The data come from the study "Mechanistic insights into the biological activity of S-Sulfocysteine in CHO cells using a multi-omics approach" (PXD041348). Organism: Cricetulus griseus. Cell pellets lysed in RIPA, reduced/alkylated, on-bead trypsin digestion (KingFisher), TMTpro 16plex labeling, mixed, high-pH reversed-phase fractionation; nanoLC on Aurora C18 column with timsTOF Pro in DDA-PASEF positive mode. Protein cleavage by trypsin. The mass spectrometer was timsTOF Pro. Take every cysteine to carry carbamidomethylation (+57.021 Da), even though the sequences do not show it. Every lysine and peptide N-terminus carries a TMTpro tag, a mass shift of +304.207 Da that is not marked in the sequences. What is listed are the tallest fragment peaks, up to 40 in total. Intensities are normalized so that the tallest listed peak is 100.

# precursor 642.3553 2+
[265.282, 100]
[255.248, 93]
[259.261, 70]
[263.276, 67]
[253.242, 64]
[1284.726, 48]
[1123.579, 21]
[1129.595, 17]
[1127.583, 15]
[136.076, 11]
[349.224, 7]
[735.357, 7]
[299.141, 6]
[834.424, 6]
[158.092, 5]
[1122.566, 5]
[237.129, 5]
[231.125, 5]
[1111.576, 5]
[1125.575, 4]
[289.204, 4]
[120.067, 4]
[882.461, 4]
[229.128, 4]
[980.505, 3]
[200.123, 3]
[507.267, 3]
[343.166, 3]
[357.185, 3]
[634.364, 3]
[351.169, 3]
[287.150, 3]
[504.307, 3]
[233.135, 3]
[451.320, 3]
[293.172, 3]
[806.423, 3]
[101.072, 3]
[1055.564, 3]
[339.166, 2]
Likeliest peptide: unassigned